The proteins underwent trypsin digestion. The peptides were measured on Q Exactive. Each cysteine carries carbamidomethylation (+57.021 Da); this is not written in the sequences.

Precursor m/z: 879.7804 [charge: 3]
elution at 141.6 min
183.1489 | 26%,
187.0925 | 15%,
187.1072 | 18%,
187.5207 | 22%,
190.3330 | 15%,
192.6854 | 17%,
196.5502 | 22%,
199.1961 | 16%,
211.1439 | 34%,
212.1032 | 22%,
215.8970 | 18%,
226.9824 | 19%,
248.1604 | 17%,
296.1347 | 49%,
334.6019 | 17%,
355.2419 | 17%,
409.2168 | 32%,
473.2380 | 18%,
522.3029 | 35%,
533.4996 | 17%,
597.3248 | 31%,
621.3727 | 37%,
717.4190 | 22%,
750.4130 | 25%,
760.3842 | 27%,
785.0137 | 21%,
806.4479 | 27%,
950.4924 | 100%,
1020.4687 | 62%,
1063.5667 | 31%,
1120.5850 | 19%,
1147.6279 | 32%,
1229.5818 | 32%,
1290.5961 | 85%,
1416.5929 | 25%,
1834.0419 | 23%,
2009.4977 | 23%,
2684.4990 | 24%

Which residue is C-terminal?
Lysine, i.e. K.

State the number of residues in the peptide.
The peptide has 24 residues.

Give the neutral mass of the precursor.
2636.319 Da, obtained as 3 × (m/z − 1.00728).

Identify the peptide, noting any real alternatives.
SAHIIVEEALGQVGNVMEYSVYTK
Estimated confidence: near certain, 99%

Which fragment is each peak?
248.1604 [y2], 597.3248 [y5], 760.3842 [y6], 1020.4687 [y8], 1290.5961 [y11], 296.1347 [b3], 409.2168 [b4], 522.3029 [b5], 621.3727 [b6], 750.4130 [b7], 950.4924 [b9], 1063.5667 [b10], 1120.5850 [b11], 187.1072 [int(SV)]